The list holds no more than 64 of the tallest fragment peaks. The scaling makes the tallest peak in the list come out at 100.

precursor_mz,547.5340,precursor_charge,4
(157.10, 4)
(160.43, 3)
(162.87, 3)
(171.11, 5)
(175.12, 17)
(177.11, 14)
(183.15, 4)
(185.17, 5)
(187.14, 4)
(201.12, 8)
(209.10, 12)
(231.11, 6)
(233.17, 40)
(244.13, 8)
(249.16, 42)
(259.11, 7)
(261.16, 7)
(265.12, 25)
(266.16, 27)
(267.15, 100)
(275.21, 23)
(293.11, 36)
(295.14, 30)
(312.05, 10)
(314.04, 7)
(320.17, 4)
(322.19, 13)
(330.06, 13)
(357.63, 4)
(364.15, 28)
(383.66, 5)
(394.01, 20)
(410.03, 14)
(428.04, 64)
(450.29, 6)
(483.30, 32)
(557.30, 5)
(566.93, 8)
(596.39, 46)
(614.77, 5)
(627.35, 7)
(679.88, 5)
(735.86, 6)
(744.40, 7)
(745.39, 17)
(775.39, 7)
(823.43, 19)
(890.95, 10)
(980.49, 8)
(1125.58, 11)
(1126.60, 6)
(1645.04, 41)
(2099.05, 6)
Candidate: FFIYEAYKDDEAVLAHKK (confidence 90%)
Modified residues: none
Molecular formula: C104H151N23O29
Theoretical neutral mass: 2186.1048 Da
Mass error: +1.0 ppm
Matched intensity: 34%
Cleavages seen: 7 of 17
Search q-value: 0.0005
Neutral mass: 2186.107 Da
Marked peaks:
- a2, 267.15
- y2, 275.21
- b2, 295.14
- int LAH, 322.19
- int YEA, 364.15
- y4, 483.30
- y5, 596.39
- y11²⁺, 627.35
- y13²⁺, 744.40
- y10, 1125.58

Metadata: The peptides come from proteins digested with trypsin.